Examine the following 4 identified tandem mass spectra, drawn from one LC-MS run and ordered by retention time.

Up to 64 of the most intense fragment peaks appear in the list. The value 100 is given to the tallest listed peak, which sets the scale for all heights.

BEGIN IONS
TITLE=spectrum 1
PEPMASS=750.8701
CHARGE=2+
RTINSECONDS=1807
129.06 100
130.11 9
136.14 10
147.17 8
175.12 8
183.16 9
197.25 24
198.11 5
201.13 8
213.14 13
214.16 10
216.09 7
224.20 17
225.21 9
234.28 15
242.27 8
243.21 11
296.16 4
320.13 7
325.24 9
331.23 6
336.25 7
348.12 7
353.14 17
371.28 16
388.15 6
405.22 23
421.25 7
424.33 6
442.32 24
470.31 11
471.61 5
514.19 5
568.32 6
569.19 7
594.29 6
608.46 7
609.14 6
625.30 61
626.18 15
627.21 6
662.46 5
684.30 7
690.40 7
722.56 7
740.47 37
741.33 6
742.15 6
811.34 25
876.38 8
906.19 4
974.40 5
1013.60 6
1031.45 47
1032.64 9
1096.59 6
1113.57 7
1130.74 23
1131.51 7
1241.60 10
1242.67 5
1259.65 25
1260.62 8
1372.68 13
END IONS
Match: KIEVGYAN[Deamidated]GYGNSK, high
Elemental formula: C66H101N17O23; Bond coverage: 13 of 13; From protein: Linear gramicidin synthetase subunit D (mps2, Q3L891)
Peak assignments:
129.06 y1-H2O+
136.14 imm Y
147.17 y1+
216.09 y2-H2O+
224.20 b2-H2O+
234.28 y2+
242.27 b2+
331.23 y3-NH3+
348.12 y3+
353.14 b3-H2O+
371.28 b3+
388.15 y4-NH3+
405.22 y4+
442.32 a4+
470.31 b4+
568.32 y5+
625.30 y6+
626.18 y6+ M+1
662.46 a6+
690.40 b6+
740.47 y7+
741.33 y7+ M+1
811.34 y8+
876.38 b8+
974.40 y9+
1013.60 y10-H2O+
1031.45 y10+
1032.64 y10+ M+1
1096.59 b10+
1113.57 y11-NH3+
1130.74 y11+
1241.60 y12-H2O+
1242.67 y12-H2O+ M+1
1259.65 y12+
1260.62 y12+ M+1
1372.68 y13+

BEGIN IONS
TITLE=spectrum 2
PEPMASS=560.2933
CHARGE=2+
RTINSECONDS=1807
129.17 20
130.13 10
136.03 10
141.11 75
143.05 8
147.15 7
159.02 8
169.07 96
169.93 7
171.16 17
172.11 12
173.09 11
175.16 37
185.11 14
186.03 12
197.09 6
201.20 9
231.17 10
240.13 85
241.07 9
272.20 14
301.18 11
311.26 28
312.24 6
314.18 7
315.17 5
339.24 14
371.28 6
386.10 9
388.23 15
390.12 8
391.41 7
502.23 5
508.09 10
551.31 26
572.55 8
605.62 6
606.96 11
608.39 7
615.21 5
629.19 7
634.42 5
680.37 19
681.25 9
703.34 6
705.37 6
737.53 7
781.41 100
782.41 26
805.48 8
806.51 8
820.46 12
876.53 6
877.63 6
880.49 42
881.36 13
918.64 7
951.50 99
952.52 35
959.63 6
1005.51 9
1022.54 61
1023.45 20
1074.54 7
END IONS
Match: PAAVTEYNVR, high
Elemental formula: C49H78N14O16; Bond coverage: 7 of 9; From protein: MaoC family protein (MSMEG_1341, A0QS41)
Peak assignments:
136.03 imm Y
141.11 a2+
169.07 b2+
175.16 y1+
240.13 b3+
311.26 a4+
339.24 b4+
371.28 y3-NH3+
388.23 y3+
391.41 y6++
680.37 y5+
681.25 y5+ M+1
781.41 y6+
782.41 y6+ M+1
880.49 y7+
881.36 y7+ M+1
951.50 y8+
952.52 y8+ M+1
1005.51 y9-NH3+
1022.54 y9+
1023.45 y9+ M+1

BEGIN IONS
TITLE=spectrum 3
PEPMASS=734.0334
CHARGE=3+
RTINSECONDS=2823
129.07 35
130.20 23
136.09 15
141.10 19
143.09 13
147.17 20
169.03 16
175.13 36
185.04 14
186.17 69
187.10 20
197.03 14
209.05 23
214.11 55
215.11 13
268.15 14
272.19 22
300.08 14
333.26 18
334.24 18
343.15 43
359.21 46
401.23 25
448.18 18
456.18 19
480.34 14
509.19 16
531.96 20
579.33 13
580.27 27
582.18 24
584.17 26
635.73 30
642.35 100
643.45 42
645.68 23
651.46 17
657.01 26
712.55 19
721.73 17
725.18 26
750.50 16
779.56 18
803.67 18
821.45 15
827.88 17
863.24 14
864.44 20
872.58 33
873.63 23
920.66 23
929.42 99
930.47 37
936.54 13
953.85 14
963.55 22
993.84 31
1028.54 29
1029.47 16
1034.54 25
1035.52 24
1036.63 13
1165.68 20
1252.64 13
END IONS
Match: NVELHEAAVAHVGDDPADAIR selected as M+1, high
Elemental formula: C93H147N29O33; Bond coverage: 13 of 20; From protein: ABC-type quaternary amine transporter (MSMEG_2926, A0QWF7)
Peak assignments:
175.13 y1+
186.17 a2+
214.11 b2+
343.15 b3+
359.21 y3+
582.18 y17+++
635.73 b12++
642.35 y6+
643.45 y6+ M+1
721.73 b14++
779.56 b15++
827.88 b16++
864.44 b8+
872.58 y17++
929.42 y9+
930.47 y9+ M+1
963.55 b9+
993.84 y19++
1028.54 y10+
1029.47 y10+ M+1
1034.54 b10+
1165.68 y11+
1252.64 b12-H2O+

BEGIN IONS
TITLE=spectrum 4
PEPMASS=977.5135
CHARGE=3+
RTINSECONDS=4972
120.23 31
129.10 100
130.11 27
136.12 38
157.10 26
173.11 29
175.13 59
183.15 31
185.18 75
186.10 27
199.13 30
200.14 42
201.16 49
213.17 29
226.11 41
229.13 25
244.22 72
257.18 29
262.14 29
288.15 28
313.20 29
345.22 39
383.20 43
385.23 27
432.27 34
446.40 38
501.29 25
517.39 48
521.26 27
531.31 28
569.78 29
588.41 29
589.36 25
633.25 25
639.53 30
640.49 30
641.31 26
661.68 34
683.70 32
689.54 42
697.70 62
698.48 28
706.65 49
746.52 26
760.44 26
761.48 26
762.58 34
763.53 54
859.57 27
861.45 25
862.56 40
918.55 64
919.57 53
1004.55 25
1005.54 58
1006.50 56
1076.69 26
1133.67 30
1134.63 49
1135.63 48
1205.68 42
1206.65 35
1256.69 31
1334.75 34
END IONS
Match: EPKPSKLDLFNAALAEAESGTTAAATTPK selected as M+1, high
Elemental formula: C128H209N33O45; Bond coverage: 13 of 28; From protein: Small ribosomal subunit protein bS16 (rpsP, A0QV37)
Peak assignments:
120.23 imm F
129.10 y1-H2O+
173.11 y3++
199.13 a2+
244.22 y2+
345.22 y3+
446.40 y4+
517.39 y5+
521.26 b5-H2O+
588.41 y6+
706.65 b13++
760.44 y8+
861.45 y9+
918.55 y10+
1005.54 y11+
1076.69 b21-H2O++
1134.63 y12+
1205.68 y13+
1206.65 y13+ M+1
1334.75 y14+

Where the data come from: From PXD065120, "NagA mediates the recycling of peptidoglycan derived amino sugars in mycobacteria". The sample was taken from Mycolicibacterium smegmatis. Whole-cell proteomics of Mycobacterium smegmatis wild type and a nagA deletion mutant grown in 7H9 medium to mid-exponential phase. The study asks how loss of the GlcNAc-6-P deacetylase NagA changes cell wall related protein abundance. Sample details: material: whole cells; medium: Middlebrook 7H9; time: mid-exponential phase (OD600 0.8); genotype: nagA deletion mutant. The digest was prepared with trypsin. Acquired on Orbitrap Fusion. The fragment scans are low resolution (about ±0.5 m/z).